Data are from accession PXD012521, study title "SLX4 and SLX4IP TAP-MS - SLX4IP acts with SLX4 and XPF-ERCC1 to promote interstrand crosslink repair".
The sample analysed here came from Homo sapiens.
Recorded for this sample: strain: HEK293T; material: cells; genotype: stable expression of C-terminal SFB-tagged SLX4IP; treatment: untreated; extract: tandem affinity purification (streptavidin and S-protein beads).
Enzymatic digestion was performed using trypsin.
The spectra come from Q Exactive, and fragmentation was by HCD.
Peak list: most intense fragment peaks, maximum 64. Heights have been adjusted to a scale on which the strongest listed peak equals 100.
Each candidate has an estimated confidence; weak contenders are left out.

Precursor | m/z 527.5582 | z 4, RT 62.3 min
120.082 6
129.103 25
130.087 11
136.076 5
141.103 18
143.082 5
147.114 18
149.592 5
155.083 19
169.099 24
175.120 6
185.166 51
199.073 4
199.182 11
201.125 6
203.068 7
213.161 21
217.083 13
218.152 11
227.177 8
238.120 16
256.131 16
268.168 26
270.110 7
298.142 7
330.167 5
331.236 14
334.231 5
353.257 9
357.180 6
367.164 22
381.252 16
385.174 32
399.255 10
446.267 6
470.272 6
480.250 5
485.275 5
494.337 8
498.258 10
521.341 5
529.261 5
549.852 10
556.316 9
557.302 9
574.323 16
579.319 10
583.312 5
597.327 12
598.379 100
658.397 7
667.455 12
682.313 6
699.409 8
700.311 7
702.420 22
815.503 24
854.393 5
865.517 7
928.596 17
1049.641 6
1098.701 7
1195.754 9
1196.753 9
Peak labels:
y1: 147.114
y2: 218.152
y3: 331.236
y4: 446.267
y5: 574.323
y6: 702.420
y7: 815.503
y8: 928.596
y9++: 521.341
y10: 1098.701
y10++: 549.852
y11: 1195.754
y11++: 598.379
y11+++: 399.255
y13++: 699.409
b2: 213.161
b4: 381.252
b6: 597.327
y1-H2O: 129.103
y1-NH3: 130.087
y2-NH3: 201.125
y5-H2O: 556.316
y5-NH3: 557.302
b6-H2O: 579.319
a2: 185.166
a4: 353.257
int(PA-CO): 141.103
int(PG): 155.083
int(PA): 169.099
int(SE-H2O): 199.073
int(LL-CO): 199.182
int(SD): 203.068
int(SE): 217.083
int(LL): 227.177
int(PAS-H2O): 238.120
int(PAS): 256.131
int(PGL): 268.168
int(DPG): 270.110
int(SEL): 330.167
int(QDL): 357.180
int(PASE): 385.174
int(LKQD): 485.275
int(PGLLL): 494.337
int(PASEL): 498.258
y11 iso1: 1196.753
Best hit: VLPASELSDPGLLLKQDLAK
P(correct): 0.99
PTMs: none
Elemental formula: C95H163N23O30
Theoretical neutral mass: 2106.1936 Da
Precursor mass error: +4.8 ppm
Explained intensity: 84%
Backbone bonds with an ion: 15 of 19
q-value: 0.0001
Source protein: Protein SLX4IP (SLX4IP, Q5VYV7)
Location: 333-352
Organism: Homo sapiens
Precursor neutral mass: 2106.204 Da